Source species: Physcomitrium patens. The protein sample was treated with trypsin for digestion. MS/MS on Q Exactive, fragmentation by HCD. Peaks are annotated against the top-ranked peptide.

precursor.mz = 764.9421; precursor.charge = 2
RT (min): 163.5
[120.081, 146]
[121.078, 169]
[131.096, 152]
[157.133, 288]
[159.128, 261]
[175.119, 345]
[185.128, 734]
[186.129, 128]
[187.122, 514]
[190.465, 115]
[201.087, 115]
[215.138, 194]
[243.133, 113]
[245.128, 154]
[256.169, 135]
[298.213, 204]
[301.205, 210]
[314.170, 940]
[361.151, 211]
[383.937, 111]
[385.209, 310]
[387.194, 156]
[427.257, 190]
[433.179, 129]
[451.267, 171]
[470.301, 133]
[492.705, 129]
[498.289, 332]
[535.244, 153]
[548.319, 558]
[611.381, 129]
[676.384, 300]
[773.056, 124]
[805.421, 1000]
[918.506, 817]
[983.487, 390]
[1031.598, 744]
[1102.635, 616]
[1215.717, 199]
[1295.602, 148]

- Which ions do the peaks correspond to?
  {"175.119": "y1 +R", "451.267": "y3 +YI", "548.319": "y4 +P", "676.384": "y5 +Q", "805.421": "y6 +E", "918.506": "y7 +L", "1031.598": "y8 +L", "1102.635": "y9 +A", "1215.717": "y10 +L", "185.128": "b2 +LA", "314.170": "b3 +E", "427.257": "b4 +L", "498.289": "b5 +A", "611.381": "b6 +L", "157.133": "a2", "470.301": "a5", "201.087": "AE internal", "215.138": "EL-CO internal", "243.133": "EL internal", "298.213": "LAL internal", "385.209": "AELA internal"}

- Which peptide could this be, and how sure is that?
  LAELALLEQPYIR [99%]